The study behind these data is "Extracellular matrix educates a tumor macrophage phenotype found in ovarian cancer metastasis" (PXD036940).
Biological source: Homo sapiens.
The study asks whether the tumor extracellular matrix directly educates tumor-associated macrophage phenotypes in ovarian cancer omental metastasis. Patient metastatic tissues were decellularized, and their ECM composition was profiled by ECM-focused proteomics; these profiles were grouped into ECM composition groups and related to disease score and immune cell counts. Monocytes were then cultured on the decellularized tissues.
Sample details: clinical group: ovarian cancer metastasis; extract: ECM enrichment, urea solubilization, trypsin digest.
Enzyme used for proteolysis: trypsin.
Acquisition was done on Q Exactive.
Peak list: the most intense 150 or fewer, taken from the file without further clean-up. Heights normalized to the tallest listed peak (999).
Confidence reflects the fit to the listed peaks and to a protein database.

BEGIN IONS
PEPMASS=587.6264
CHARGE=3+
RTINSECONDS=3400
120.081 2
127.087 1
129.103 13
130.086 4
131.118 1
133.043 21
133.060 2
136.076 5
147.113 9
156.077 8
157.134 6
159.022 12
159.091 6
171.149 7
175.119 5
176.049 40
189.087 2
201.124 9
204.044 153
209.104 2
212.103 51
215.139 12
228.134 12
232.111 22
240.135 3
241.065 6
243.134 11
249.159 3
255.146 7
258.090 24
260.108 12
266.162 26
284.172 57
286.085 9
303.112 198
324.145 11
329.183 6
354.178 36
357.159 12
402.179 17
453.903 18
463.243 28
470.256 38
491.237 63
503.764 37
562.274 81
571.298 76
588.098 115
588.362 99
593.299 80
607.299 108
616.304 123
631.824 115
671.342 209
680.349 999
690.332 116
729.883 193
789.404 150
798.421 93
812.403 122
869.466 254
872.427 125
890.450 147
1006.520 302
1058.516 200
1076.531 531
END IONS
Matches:
1. [Carbamyl]-C[Carbamidomethyl]VVPGQAHAQVTWHK 90%
Mods: carbamylation on the N-terminus and carbamidomethylation on C1 | Molecular formula: C77H117N25O21S | Calculated mass: 1759.8577 Da | Bonds covered: 11 of 14 | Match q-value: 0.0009 | Taxon: Homo sapiens | Neutral mass: 1759.857 Da | Order not fixed by the main ion series: G5-A7, Q10-V11
Matched peaks: {"147.113": "y1", "284.172": "y2", "470.256": "y3", "571.298": "y4", "798.421": "y6", "869.466": "y7", "1006.520": "y8", "503.764": "y8++", "631.824": "y11++", "680.349": "y12++", "453.903": "y12+++", "729.883": "y13++", "204.044": "b1", "303.112": "b2", "402.179": "b3", "129.103": "y1-H2O", "130.086": "y1-NH3", "266.162": "y2-H2O", "671.342": "y12-H2O++", "176.049": "a1", "201.124": "int VT", "209.104": "int AH", "228.134": "int QV", "324.145": "int WH", "329.183": "int QVT", "354.178": "int PGQA", "491.237": "int PGQAH", "562.274": "int PGQAHA", "133.043": "C(cam) immonium", "159.091": "W immonium"}